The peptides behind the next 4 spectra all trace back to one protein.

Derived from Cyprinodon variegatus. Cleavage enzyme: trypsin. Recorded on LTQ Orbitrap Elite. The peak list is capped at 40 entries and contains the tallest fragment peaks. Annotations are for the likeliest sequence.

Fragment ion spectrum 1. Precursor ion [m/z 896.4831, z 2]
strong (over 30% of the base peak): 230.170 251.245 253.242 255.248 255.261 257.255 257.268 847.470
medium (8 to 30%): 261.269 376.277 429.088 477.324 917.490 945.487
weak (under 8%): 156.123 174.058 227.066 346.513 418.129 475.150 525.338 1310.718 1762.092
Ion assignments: y1 at 376.28, y2 at 477.32, y6 at 847.47, b1 at 174.06, b3 at 418.13, b4 at 475.15, b6 at 945.49, whole tag at 230.17
Top hit: (ac)-MEDGLK(tmt)PTGDTK(tmt)
Conf.: 0.99

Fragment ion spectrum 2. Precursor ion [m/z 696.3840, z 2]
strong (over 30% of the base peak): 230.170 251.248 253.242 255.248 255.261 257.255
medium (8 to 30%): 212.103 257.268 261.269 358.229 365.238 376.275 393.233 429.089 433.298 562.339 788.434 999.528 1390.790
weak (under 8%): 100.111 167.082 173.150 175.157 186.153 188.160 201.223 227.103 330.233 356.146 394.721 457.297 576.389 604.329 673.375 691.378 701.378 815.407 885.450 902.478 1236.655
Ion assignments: y1 at 376.28, y2 at 433.30, y3 at 562.34, y4 at 691.38, y5 at 788.43, y5++ at 394.72, y6 at 902.48, y7 at 999.53, b1 at 393.23, b3 at 604.33, b4 at 701.38, y4-H2O at 673.38, y6-NH3 at 885.45, a1 at 365.24, internal PEE at 356.15, whole tag at 230.17
Top hit: (tmt)-YPNPEEGK(tmt)
Conf.: 0.99

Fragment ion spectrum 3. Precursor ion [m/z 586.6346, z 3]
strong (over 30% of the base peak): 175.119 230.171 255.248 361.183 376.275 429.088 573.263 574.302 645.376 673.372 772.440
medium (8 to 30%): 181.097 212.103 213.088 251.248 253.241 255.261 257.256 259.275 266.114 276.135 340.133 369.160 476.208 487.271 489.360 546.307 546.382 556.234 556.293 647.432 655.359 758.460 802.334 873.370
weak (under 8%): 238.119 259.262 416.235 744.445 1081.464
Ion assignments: y1 at 175.12, y3 at 361.18, y3++ at 181.10, y4 at 476.21, y5 at 573.26, y7 at 802.33, y8 at 873.37, b2 at 416.24, b3 at 487.27, b4 at 574.30, b5 at 673.37, b6 at 772.44, y5-NH3 at 556.23, b4-H2O at 556.29, b5-H2O at 655.36, a4 at 546.31, a5 at 645.38, a6 at 744.45, internal DP at 213.09, whole tag at 230.17
Top hit: (tmt)-EGASVVLANDPDADR
Conf.: 0.99

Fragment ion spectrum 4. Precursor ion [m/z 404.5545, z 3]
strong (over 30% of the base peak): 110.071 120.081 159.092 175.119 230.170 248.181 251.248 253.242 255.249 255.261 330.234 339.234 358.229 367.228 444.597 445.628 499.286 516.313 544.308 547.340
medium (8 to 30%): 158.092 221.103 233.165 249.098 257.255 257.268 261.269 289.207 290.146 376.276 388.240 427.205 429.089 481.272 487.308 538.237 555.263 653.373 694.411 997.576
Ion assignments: y1 at 175.12, y2 at 290.15, y3 at 427.21, y4 at 555.26, b1 at 358.23, b2 at 544.31, y1-NH3 at 158.09, y4-NH3 at 538.24, a1 at 330.23, a2 at 516.31, H immonium at 110.07, W immonium at 159.09, whole tag at 230.17
Top hit: (tmt)-QWLQHDR
Conf.: 0.99

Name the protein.
Phosphoglucomutase 2 (A0A3Q2G2J3).

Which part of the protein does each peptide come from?
MEDGLKPTGDTK (1-12), QWLQHDR (19-25), YPNPEEGK (291-298), EGASVVLANDPDADR (311-325).

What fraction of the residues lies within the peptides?
7% of the sequence (42 out of 611 residues).